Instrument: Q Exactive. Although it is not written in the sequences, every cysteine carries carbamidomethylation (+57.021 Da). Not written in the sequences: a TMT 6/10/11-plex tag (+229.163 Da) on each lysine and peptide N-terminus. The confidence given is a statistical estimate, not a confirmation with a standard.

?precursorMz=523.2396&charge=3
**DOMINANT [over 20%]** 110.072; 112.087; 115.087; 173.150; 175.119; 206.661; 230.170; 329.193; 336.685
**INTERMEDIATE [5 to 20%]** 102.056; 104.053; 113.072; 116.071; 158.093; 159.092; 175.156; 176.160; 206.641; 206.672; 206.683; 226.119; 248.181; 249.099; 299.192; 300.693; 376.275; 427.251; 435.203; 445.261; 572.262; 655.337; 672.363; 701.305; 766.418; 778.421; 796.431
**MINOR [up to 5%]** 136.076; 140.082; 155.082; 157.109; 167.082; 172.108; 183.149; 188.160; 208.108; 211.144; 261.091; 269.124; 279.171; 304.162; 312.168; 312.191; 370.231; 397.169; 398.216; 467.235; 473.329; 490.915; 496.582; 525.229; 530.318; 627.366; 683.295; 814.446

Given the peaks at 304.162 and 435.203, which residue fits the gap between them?
Gap: 131.041 | Match: methionine (M) | Residue mass: 131.040

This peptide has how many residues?
10 residues in total.

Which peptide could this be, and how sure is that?
S[Phospho]AGWREHMER [confident]

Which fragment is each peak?
ion	m/z
y1	175.119
y2	304.162
y3	435.203
y4	572.262
y5	701.305
b1	397.169
b3	525.229
y1-H2O	157.109
y1-NH3	158.093
y5-H2O	683.295
b2-H3PO4	370.231
b3-H3PO4	427.251
imm(E)	102.056
imm(M)	104.053
imm(H)	110.072
imm(R-NH3)	112.087
imm(W)	159.092
tag ion	230.170

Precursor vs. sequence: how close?
theoretical_mz=523.2395; error=+0.3 ppm.

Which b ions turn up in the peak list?
b1 and b3.